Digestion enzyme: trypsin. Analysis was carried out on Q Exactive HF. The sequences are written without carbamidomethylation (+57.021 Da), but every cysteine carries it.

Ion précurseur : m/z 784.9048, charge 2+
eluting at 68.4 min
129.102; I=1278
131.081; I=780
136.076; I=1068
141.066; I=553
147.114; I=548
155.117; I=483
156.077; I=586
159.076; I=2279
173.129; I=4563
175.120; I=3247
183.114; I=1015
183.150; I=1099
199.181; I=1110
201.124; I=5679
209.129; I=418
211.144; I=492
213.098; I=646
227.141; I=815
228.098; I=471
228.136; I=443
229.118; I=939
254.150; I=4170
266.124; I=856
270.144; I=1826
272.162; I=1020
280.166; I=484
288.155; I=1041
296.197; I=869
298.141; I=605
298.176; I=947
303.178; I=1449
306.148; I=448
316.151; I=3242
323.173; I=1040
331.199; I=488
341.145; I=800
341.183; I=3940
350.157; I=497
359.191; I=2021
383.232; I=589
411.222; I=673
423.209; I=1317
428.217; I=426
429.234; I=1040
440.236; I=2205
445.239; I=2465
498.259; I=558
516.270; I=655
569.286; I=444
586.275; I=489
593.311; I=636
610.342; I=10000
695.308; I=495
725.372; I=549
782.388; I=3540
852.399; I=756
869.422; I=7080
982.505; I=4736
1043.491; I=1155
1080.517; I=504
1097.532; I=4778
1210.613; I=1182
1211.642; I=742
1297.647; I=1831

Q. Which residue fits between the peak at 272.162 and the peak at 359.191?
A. The gap comes to 87.029. The residue that fits is serine (S), residue mass 87.032.

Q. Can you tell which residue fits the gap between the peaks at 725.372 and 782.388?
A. That is a gap of 57.016, so it matches glycine (G) (residue mass 57.021).

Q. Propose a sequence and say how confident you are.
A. ASLSLDLSGDGLHQR, very high, 99%

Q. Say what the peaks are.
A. a2 = 131.081, b2-18 = 141.066, b2 = 159.076, int(SL-28) = 173.129, y1 = 175.120, int(SL-18) = 183.114, int(SL) = 201.124, int(LD) = 229.118, b3-18 = 254.150, int(HQ) = 266.124, int(SLS-18) = 270.144, b3 = 272.162, int(SLS) = 288.155, int(SLD-18) = 298.141, y2 = 303.178, int(SLD) = 316.151, a4 = 331.199, b4-18 = 341.183, b4 = 359.191, y3-17 = 423.209, int(LSLD) = 429.234, y3 = 440.236, y5-17 = 593.311, y5 = 610.342, y6 = 725.372, y7 = 782.388, y8-17 = 852.399, y8 = 869.422, y9 = 982.505, y10 = 1097.532, y11 = 1210.613, y12 = 1297.647

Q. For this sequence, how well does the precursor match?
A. Compared with the calculated m/z (784.9050), the error amounts to -0.2 ppm.

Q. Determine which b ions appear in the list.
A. b2, b3 and b4.

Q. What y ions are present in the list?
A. y1, y2, y3, y5, y6, y7, y8, y9, y10, y11 and y12.

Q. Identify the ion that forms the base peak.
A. The ion y5 accounts for m/z 610.342: the last 5 residues (GLHQR), charge 1+.